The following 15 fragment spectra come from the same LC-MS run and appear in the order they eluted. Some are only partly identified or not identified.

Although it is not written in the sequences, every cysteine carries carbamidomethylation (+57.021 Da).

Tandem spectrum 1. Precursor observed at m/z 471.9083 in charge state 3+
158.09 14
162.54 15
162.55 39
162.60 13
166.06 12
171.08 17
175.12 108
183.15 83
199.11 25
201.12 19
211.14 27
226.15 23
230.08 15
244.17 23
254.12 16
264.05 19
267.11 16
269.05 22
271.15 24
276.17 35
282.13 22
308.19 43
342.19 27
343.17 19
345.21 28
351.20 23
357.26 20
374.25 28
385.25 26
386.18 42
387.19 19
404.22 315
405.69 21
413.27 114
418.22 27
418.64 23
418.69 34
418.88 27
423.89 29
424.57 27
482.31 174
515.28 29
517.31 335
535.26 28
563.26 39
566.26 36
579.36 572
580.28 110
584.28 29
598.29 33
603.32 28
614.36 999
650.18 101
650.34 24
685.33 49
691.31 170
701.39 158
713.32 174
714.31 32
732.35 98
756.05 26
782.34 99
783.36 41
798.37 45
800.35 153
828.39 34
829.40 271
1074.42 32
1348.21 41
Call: NN[Deamidated]RPTESPLQTR (prob. 80%); or N[Deamidated]NRPTESPLQTR (prob. 20%)
Too few site-determining ions to place the modification firmly.
Explained peaks, assuming the first: 614.36 [y(5)] | 517.31 [y(4)] | 404.22 [y(3)] | 713.32 [b(6)] | 701.39 [y(6)] | 800.35 [b(7)] | 175.12 [y(1)] | 782.34 [b(7)-18] | 183.15 [internal PL-28] | 685.33 [a(6)] | 386.18 [b(3)] | 276.17 [y(2)] | 584.28 [b(5)] | 211.14 [internal PL] | 199.11 [internal PT] | 650.34 [y(11)^2+] | 351.20 [y(6)^2+] | 230.08 [b(2)] | 158.09 [y(1)-17]

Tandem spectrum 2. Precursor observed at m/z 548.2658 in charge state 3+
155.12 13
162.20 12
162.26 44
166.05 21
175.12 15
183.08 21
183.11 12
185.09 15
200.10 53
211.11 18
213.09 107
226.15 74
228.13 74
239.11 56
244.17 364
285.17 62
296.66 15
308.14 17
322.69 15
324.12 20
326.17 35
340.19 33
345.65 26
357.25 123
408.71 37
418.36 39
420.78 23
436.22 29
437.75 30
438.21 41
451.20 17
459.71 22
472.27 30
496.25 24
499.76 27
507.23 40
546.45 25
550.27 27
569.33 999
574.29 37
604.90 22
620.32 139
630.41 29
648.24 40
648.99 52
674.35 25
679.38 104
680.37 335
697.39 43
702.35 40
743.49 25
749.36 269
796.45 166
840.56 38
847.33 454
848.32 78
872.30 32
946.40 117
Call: AQTHS[Phospho]LEVQPDLPK (prob. 95%)
Explained peaks: 569.33 [y(5)] | 847.33 [b(7)] | 244.17 [y(2)] | 749.36 [b(7)-98] | 796.45 [y(7)] | 620.32 [b(6)-98] | 357.25 [y(3)] | 946.40 [b(8)] | 213.09 [internal PD] | 679.38 [y(6)-18] | 228.13 [internal VQ] | 226.15 [y(2)-18] | 285.17 [y(5)^2+] | 239.11 [internal TH] | 200.10 [b(2)] | 697.39 [y(6)] | 438.21 [b(4)] | 507.23 [b(5)-98] | 326.17 [internal PDL] | 340.19 [y(6)-18^2+] | 472.27 [y(4)] | 183.08 [b(2)-17] | 185.09 [internal PD-28]

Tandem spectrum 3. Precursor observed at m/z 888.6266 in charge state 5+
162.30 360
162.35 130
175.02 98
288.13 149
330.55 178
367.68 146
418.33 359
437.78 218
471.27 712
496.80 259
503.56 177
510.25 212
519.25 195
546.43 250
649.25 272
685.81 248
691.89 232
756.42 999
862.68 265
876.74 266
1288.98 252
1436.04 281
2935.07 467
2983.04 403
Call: RRPTPATLVIYNEPSASGDDKQTTSNQTEAQSDQLS[Phospho]PAQR at M+1 (prob. 50%)
Explained peaks: 756.42 [b(13)^2+] | 471.27 [y(4)] | 496.80 [b(9)^2+] | 691.89 [b(12)^2+]

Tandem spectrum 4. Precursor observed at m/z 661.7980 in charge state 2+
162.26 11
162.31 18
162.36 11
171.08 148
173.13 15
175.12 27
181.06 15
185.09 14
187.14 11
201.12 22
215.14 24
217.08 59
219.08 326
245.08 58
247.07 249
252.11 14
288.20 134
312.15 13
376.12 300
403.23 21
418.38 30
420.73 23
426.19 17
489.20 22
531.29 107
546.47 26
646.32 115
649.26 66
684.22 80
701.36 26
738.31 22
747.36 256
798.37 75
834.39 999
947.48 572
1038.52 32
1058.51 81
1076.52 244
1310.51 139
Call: DMELSTDQDLR (prob. 75%)
Explained peaks: 834.39 [y(7)] | 947.48 [y(8)] | 219.08 [a(2)] | 376.12 [b(3)] | 747.36 [y(6)] | 247.07 [b(2)] | 1076.52 [y(9)] | 288.20 [y(2)] | 646.32 [y(5)] | 531.29 [y(4)] | 1058.51 [y(9)-18] | 217.08 [internal TD] | 175.12 [y(1)] | 489.20 [b(4)] | 201.12 [internal LS] | 403.23 [y(3)] | 173.13 [internal LS-28]

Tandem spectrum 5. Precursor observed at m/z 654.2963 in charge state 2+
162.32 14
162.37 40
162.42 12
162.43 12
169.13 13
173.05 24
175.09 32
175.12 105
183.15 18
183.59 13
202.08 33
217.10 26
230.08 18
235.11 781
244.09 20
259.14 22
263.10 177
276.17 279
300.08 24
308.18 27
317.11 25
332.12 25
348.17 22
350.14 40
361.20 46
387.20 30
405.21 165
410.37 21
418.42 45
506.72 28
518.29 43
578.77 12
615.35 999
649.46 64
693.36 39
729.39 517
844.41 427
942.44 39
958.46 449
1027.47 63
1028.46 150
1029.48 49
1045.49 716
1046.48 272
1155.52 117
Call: DFSNDNPLETR (prob. 99%)
Explained peaks: 615.35 [y(5)] | 235.11 [a(2)] | 1045.49 [y(9)] | 729.39 [y(6)] | 958.46 [y(8)] | 844.41 [y(7)] | 276.17 [y(2)] | 263.10 [b(2)] | 405.21 [y(3)] | 1028.46 [y(9)-17] | 175.12 [y(1)] | 1027.47 [y(9)-18] | 518.29 [y(4)] | 350.14 [b(3)] | 202.08 [internal SN] | 387.20 [y(3)-18] | 308.18 [y(5)^2+] | 332.12 [b(3)-18] | 317.11 [internal SND] | 259.14 [y(2)-17] | 230.08 [internal ND]

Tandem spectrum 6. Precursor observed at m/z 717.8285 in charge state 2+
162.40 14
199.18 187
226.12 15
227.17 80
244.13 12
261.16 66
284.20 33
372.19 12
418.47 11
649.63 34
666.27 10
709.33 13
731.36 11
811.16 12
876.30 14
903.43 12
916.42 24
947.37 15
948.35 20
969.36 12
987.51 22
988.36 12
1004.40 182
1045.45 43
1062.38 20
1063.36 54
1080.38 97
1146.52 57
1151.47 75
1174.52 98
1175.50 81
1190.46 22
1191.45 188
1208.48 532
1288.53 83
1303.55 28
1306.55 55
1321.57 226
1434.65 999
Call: LLGFGYNEEENK, carrying a sodium ion in place of a proton (+21.982 Da) at an undetermined site (prob. 90%)
Explained peaks: 1434.65 [p] | 1208.48 [y(10)] | 1321.57 [y(11)] | 1191.45 [y(10)-17] | 199.18 [a(2)] | 1004.40 [y(8)] | 1174.52 [b(10)] | 1288.53 [b(11)] | 227.17 [b(2)] | 1151.47 [y(9)] | 261.16 [y(2)] | 1045.45 [b(9)] | 284.20 [b(3)] | 1303.55 [y(11)-18] | 916.42 [b(8)] | 1190.46 [y(10)-18] | 947.37 [y(7)] | 709.33 [p-17^2+] | 372.19 [y(3)-18] | 244.13 [y(2)-17]

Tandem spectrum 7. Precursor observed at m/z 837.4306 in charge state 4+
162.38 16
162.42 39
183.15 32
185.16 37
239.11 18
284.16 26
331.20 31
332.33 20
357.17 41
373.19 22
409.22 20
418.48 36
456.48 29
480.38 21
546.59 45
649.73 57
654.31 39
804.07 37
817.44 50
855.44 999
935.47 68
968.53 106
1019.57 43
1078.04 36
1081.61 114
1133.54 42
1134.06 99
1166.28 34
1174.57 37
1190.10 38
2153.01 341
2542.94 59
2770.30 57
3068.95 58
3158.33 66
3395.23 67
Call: VICVLSHPIKNTN[Deamidated]DANSCQIIIPQNQVNR (prob. 40%); or VICVLSHPIKN[Deamidated]TNDANSCQIIIPQNQVNR (prob. 35%); or VICVLSHPIKNTNDAN[Deamidated]SCQIIIPQNQVNR (prob. 10%)
Too few site-determining ions to place the modification firmly.
Explained peaks, assuming the first: 855.44 [y(7)] | 2153.01 [b(19)] | 1081.61 [y(9)] | 968.53 [y(8)] | 935.47 [y(16)^2+] | 1019.57 [b(9)] | 1133.54 [b(20)^2+] | 1190.10 [b(21)^2+] | 185.16 [a(2)] | 373.19 [b(3)]

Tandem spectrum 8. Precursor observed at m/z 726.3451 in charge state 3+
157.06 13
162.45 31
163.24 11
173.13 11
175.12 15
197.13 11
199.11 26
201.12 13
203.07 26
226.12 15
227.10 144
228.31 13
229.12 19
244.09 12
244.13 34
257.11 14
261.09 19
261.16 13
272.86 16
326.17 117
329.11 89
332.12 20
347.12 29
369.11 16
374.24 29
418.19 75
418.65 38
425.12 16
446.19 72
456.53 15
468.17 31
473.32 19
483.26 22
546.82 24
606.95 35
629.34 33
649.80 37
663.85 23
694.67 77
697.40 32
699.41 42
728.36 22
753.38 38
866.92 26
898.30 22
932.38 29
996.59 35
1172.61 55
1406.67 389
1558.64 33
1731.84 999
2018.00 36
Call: SDSGVPEVPVSADDTPEVLNK with a sodium ion in place of a proton (+21.982 Da) (unlocalised) (prob. 40%)
Explained peaks: 1731.84 [y(16)] | 1406.67 [y(13)] | 227.10 [internal PE] | 326.17 [internal VPE] | 329.11 [b(4)-18] | 418.19 [a(5)] | 446.19 [b(5)] | 699.41 [y(6)] | 753.38 [y(14)^2+] | 244.13 [y(2)-17] | 374.24 [y(3)] | 347.12 [b(4)] | 199.11 [internal TP] | 203.07 [b(2)] | 473.32 [y(4)] | 229.12 [internal EV] | 261.16 [y(2)] | 201.12 [internal EV-28] | 197.13 [internal VP]

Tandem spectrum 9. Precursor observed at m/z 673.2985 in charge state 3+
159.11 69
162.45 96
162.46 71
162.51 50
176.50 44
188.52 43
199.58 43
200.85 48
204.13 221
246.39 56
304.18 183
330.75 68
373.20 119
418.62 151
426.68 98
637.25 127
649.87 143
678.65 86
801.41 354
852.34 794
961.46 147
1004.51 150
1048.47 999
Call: RFS[Phospho]PSQSVSCSFSYLGK at M+1 (prob. 80%)
Explained peaks: 1048.47 [y(9)] | 852.34 [b(7)-18] | 801.41 [y(7)] | 204.13 [y(2)] | 304.18 [b(2)] | 961.46 [y(8)] | 637.25 [b(5)-18] | 373.20 [b(3)-98] | 426.68 [b(7)-18^2+] | 159.11 [y(3)^2+]

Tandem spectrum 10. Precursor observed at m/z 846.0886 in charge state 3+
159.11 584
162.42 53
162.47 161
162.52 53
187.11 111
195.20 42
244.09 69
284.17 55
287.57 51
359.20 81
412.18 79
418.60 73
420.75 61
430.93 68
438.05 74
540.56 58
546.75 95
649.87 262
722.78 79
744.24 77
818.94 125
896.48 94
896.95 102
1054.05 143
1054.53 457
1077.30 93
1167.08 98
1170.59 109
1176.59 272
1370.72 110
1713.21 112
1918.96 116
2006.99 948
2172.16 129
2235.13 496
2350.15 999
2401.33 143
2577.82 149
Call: SVDGAVTN[Deamidated]GVHQLSSSEVEELLHK (prob. 80%); or SVDGAVTNGVHQ[Deamidated]LSSSEVEELLHK (prob. 5%)
Too few site-determining ions to place the modification firmly.
Explained peaks, assuming the first: 2350.15 [y(22)] | 159.11 [a(2)] | 2235.13 [y(21)] | 1054.05 [y(19)^2+] | 187.11 [b(2)] | 1370.72 [y(12)] | 1170.59 [y(10)] | 1167.08 [y(22)-17^2+] | 896.48 [y(16)^2+] | 412.18 [b(5)-18] | 244.09 [internal DGA] | 284.17 [y(2)]

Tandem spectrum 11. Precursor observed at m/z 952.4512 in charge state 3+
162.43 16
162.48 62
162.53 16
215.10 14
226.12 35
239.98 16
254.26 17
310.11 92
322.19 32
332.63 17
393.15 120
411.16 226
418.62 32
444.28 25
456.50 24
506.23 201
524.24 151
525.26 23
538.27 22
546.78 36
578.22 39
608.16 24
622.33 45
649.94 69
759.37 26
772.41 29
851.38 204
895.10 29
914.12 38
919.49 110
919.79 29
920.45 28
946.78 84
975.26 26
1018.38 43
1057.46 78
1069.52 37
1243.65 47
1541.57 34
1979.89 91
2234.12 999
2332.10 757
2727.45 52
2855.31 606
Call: N[Deamidated]GHTLPVGVGGGLGLEQIHS[Phospho]PSESEFR (prob. 90%)
Explained peaks: 2234.12 [y(22)-98] | 2332.10 [y(22)] | 2855.31 [p] | 411.16 [b(4)] | 851.38 [y(7)] | 506.23 [b(5)-18] | 524.24 [b(5)] | 393.15 [b(4)-18] | 919.49 [b(19)^2+] | 310.11 [b(3)] | 1979.89 [y(18)] | 946.78 [p-17^3+] | 1057.46 [y(9)-98] | 1018.38 [y(8)] | 578.22 [y(9)^2+] | 226.12 [y(3)^2+] | 322.19 [y(2)] | 919.79 [p-98^3+] | 895.10 [y(25)^3+] | 759.37 [b(8)-18] | 538.27 [y(4)]

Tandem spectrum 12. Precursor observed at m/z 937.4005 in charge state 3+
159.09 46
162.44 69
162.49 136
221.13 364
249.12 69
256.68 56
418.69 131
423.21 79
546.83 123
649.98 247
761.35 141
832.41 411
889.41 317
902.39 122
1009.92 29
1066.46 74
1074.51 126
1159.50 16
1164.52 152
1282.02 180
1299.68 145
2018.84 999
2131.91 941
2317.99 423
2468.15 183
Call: TFEDWLTDDVNSYQNAGASGAQENR and a sodium ion in place of a proton (+21.982 Da), position not fixed by the fragments (prob. 40%)
Explained peaks: 2018.84 [y(19)] | 2131.91 [y(20)] | 2317.99 [y(21)] | 221.13 [a(2)] | 889.41 [y(9)] | 761.35 [y(7)] | 1066.46 [y(20)^2+] | 249.12 [b(2)] | 159.09 [imm. W] | 1009.92 [y(19)^2+] | 1159.50 [y(21)^2+]

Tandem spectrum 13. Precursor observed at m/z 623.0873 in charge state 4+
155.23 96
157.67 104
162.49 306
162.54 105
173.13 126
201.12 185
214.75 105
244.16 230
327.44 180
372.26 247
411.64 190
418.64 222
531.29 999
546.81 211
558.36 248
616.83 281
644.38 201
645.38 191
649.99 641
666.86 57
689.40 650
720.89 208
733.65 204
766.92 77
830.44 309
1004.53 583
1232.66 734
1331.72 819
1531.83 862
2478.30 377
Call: KPASFLGEGASLVDLDSLMSVKPK (prob. 90%)
Explained peaks: 531.29 [b(5)] | 1531.83 [y(14)] | 1331.72 [y(12)] | 1232.66 [y(11)] | 689.40 [y(6)] | 1004.53 [y(9)] | 830.44 [b(8)] | 616.83 [y(11)^2+] | 558.36 [y(5)] | 372.26 [y(3)] | 244.16 [y(2)] | 201.12 [internal SL] | 173.13 [internal SL-28]

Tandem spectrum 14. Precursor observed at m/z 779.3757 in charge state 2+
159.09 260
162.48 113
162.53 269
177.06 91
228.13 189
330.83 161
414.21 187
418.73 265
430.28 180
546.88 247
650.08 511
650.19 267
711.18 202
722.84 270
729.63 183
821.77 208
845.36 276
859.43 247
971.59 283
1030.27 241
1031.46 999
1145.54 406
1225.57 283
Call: LNWLSVDFNNWK plus a sodium ion in place of a proton (+21.982 Da), site not determined (prob. 90%)
Explained peaks: 1031.46 [y(8)] | 1225.57 [b(10)] | 845.36 [y(6)] | 722.84 [y(11)^2+] | 159.09 [imm. W] | 228.13 [b(2)] | 414.21 [b(3)]

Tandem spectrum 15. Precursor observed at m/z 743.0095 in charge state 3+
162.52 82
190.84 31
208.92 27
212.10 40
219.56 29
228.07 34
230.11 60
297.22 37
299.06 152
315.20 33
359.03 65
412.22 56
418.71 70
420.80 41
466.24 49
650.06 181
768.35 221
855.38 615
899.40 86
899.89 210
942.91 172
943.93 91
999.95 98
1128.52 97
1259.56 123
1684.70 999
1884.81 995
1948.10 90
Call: AGTLSITEFADMLSGNMSGFR + a sodium ion in place of a proton (+21.982 Da) (site open) (prob. 40%)
Explained peaks: 1684.70 [y(15)] | 1884.81 [y(17)] | 855.38 [y(8)] | 768.35 [y(7)] | 942.91 [y(17)^2+] | 1259.56 [b(12)] | 1128.52 [b(11)] | 899.40 [y(16)^2+] | 230.11 [b(3)] | 412.22 [b(5)-18] | 466.24 [y(4)] | 212.10 [b(3)-18]

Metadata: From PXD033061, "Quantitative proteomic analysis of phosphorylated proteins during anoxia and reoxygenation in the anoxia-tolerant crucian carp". The biological material was derived from Carassius carassius. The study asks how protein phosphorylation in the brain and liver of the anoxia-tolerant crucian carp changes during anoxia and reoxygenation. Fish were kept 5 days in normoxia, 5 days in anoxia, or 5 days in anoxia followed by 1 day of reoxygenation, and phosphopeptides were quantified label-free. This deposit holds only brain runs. Conditions of this sample: material: brain; extract: phosphopeptides (TiO2 enrichment). The peptides come from proteins digested with trypsin. Acquired on Q Exactive.